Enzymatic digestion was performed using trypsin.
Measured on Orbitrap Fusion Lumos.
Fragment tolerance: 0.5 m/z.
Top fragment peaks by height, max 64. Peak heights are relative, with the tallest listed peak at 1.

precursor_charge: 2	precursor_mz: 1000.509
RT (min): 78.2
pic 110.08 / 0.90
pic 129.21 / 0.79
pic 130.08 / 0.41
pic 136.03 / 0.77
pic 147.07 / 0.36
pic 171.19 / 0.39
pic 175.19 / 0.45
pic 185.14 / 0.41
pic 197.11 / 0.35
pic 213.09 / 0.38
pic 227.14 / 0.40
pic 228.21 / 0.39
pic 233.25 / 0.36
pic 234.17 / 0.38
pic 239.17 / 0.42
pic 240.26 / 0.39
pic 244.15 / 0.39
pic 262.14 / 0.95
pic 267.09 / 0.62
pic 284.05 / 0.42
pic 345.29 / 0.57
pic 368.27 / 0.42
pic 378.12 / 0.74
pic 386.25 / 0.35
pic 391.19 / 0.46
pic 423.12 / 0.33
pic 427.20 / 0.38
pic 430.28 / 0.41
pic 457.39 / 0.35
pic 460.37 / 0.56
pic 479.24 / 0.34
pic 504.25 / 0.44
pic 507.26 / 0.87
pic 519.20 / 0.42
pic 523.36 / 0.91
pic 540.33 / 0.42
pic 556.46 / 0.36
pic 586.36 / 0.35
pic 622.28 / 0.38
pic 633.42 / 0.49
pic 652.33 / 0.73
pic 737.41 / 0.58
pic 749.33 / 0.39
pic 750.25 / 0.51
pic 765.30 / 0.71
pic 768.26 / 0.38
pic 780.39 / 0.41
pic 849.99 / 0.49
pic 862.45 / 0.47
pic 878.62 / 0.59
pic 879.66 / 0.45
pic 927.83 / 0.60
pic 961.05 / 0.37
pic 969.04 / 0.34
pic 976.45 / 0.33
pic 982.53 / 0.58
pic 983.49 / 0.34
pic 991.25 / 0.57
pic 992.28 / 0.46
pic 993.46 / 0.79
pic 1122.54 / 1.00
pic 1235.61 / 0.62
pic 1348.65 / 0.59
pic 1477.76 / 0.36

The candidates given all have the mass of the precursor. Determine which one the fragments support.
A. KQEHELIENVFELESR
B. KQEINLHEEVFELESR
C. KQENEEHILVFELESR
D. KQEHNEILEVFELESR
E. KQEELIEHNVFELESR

A (KQEHELIENVFELESR). Count of matched b and y ions: 18 for A, 10 for B, 11 for C, 12 for D and 10 for E.

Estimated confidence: almost certain
Explained peaks:
110.08  H immonium
175.19  y1
239.17  b2-18
262.14  y2
386.25  b3
391.19  y3
504.25  y4
523.36  b4
633.42  y5
652.33  b5
765.30  b6
780.39  y6
991.25  precursor-18^2
993.46  y8
1122.54  y9
1235.61  y10
1348.65  y11
1477.76  y12